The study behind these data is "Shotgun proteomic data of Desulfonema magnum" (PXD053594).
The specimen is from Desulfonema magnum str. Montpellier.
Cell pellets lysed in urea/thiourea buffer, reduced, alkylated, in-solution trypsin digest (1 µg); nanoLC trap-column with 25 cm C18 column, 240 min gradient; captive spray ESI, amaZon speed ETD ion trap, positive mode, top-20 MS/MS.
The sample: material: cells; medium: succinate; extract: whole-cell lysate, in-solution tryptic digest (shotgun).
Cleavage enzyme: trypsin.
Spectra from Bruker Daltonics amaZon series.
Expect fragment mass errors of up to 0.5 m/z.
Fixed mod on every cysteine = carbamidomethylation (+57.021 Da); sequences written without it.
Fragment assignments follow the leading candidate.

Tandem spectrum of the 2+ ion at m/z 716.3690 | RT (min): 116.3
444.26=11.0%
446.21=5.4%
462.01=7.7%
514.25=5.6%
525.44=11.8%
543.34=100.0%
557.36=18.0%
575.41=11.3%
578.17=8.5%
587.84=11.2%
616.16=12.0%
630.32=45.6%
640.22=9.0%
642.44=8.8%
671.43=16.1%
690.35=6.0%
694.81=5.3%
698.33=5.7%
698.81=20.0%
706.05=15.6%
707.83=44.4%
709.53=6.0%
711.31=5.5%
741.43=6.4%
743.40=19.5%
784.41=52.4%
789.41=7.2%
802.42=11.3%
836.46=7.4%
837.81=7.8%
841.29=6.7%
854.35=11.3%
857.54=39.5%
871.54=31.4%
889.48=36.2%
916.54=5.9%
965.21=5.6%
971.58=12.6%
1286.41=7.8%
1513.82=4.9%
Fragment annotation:
543.34 y5
784.41 b8-H2O
630.32 y6
707.83 prec-H2O^2+
857.54 y8
889.48 b9
871.54 b9-H2O
743.40 y7
557.36 b6-H2O
671.43 b7-H2O
525.44 y5-H2O
802.42 b8
575.41 b6
587.84 y11^2+
444.26 b5-H2O
514.25 y10^2+
446.21 y4
What it could be:
#1 EAGFGLNLSPPAMK - 99%
PTMs: none
Formula: C64H102N16O19S
Monoisotopic mass: 1430.7228 Da
Mass error: +0.5 ppm
Share of listed intensity explained: 71%
Cleavages seen: 7 of 13
Protein: Succinate--CoA ligase [ADP-forming] subunit beta (sucC2, A0A975GQF9)
Observed mass: 1430.723 Da